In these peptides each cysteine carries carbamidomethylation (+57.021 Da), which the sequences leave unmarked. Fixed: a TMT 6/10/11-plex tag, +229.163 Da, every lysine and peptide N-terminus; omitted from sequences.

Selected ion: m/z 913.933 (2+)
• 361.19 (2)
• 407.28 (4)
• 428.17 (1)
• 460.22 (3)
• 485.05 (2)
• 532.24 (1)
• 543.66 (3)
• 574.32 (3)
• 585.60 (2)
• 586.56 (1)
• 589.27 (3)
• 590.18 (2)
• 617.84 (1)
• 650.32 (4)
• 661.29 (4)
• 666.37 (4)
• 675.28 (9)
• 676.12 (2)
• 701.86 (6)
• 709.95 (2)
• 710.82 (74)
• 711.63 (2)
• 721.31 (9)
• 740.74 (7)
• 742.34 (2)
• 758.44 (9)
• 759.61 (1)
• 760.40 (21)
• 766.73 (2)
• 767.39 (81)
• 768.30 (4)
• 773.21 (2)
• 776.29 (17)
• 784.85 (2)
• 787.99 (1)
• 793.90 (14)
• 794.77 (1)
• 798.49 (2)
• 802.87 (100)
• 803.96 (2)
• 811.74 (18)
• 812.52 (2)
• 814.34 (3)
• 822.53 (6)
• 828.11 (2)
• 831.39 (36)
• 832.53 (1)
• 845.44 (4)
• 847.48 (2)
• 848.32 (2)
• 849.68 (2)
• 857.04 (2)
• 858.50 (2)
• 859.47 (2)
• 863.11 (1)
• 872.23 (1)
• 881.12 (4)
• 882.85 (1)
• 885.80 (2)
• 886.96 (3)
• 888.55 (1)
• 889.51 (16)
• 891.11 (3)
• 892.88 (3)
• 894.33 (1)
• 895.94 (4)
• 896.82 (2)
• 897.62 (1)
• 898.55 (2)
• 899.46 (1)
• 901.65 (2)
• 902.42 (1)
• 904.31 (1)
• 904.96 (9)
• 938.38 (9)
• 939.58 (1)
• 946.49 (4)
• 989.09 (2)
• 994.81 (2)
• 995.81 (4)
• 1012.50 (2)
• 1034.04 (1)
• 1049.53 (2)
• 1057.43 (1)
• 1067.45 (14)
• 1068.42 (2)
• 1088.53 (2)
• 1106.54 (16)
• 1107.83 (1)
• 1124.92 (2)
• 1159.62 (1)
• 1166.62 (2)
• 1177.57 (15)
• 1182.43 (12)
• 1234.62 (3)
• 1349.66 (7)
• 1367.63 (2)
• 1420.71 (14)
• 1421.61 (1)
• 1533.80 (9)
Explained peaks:
407.28	y4+
650.32	y7+ +GDA
721.31	y8+ +A
938.38	y10+ +GC
1067.45	y11+ +E
1166.62	y12+ +V
1367.63	y14+ +NS
574.32	b3+ +MVN
661.29	b4+ +S
760.40	b5+ +V
889.51	b6+ +E
946.49	b7+ +G
1106.54	b8+ +C
1177.57	b9+ +A
1234.62	b10+ +G
1420.71	b12+ +DA
1533.80	b13+ +L
742.34	b5-H2O+
1088.53	b8-H2O+
904.96	parent-H2O++
1068.42	y11+ iso1
1421.61	b12+ iso1
Plausible peptides:
  MVNSVEGCAGDALAGF | 99%
Calculated monoisotopic mass: 1825.8542 Da
Explained intensity: 24%
Backbone bonds with an ion: 11 of 15
Source protein: Triokinase/FMN cyclase (Tkfc, Q4KLZ6)
Location: 6-21
Species: Rattus norvegicus
Termini: one end was not made by the enzyme
Residues the ladder does not order: M1-V2, D11-A12, A14-F16

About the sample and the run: The material is from Rattus norvegicus. Experimental condition: strain: Han Wistar (RjHan:WI); time: 12 weeks on diet; diet: CDAA and CSAA animals mixed in one TMT plex. The proteins were cleaved with trypsin. The mass spectrometer used was Orbitrap Fusion Lumos, with CID as the fragmentation method. Low-resolution MS/MS; allow 0.5 m/z on fragment masses.